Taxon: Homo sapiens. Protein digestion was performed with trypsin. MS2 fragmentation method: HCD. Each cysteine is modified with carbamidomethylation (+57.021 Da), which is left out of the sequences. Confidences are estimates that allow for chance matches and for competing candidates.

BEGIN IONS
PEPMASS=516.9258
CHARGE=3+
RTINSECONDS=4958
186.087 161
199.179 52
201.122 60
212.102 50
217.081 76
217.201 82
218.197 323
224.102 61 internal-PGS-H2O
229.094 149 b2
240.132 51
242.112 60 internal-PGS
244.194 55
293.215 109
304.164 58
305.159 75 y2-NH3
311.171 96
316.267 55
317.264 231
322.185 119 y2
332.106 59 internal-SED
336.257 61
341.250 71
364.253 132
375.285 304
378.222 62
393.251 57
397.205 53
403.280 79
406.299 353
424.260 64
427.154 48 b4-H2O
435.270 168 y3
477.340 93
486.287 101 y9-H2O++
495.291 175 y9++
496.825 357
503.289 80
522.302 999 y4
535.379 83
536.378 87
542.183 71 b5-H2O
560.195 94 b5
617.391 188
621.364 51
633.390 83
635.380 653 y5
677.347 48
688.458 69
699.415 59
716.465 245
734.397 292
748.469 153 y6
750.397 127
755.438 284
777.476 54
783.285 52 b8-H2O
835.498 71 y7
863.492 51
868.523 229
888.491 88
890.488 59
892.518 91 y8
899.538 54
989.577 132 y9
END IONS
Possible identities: {"(carb)-GQSEDPGSLLSLFR": "confident, 99%"}
Modified residues: carbamylation on the N-terminus; Formula: C66H105N19O24; Calculated mass: 1547.7580 Da; Explained intensity: 38%; Protein: Amino acid transporter heavy chain SLC3A2 (SLC3A2, P08195); Order not shown by the fragments: G1-Q2, S3-D5, F13-R14